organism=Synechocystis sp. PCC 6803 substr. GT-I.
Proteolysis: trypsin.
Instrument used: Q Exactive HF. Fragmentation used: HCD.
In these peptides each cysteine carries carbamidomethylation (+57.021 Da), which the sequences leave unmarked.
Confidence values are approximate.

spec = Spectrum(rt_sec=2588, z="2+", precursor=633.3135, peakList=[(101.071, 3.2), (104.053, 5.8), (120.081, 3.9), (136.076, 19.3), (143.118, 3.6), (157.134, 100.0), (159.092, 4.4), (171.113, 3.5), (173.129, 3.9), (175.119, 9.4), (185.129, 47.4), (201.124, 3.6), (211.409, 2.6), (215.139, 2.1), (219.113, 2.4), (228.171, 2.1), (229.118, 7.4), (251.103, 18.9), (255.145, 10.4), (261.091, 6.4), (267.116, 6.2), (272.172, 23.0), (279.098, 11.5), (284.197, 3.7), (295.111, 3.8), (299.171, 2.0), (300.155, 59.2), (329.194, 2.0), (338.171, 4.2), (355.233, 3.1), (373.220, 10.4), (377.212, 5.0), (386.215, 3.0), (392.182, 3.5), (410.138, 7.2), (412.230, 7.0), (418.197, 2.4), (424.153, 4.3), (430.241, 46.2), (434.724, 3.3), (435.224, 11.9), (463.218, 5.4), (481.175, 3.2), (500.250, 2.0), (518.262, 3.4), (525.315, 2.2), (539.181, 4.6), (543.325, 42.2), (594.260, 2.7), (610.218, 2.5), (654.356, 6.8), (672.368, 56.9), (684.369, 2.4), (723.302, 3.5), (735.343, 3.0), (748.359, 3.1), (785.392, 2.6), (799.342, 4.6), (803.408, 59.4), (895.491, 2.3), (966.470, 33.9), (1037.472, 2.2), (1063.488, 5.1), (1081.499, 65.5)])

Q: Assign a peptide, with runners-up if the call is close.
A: ALDYMEIGTPR [0.99]

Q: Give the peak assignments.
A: immonium M (104.053), immonium Y (136.076), internal IG-CO (143.118), a2 (157.134), internal IG (171.113), y1 (175.119), b2 (185.129), internal LD-CO (201.124), internal LD (229.118), internal DY-CO (251.103), y2-NH3 (255.145), internal ME (261.091), internal YM-CO (267.116), y2 (272.172), internal DY (279.098), internal YM (295.111), b3 (300.155), y3 (373.220), internal LDY (392.182), internal DYM (410.138), y4-H2O (412.230), internal YME (424.153), y4 (430.241), a4 (435.224), b4 (463.218), y5-H2O (525.315), internal DYME (539.181), y5 (543.325), b5 (594.260), y6-H2O (654.356), y6 (672.368), b6 (723.302), y7-H2O (785.392), y7 (803.408), y8 (966.470), y9-H2O (1063.488), y9 (1081.499)

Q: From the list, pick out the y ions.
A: y1, y2, y3, y4, y5, y6, y7, y8 and y9.

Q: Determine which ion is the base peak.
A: m/z 157.134 is a2: the first 2 residues (AL), charge 1+, minus CO.

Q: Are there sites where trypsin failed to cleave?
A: Missed sites: 0.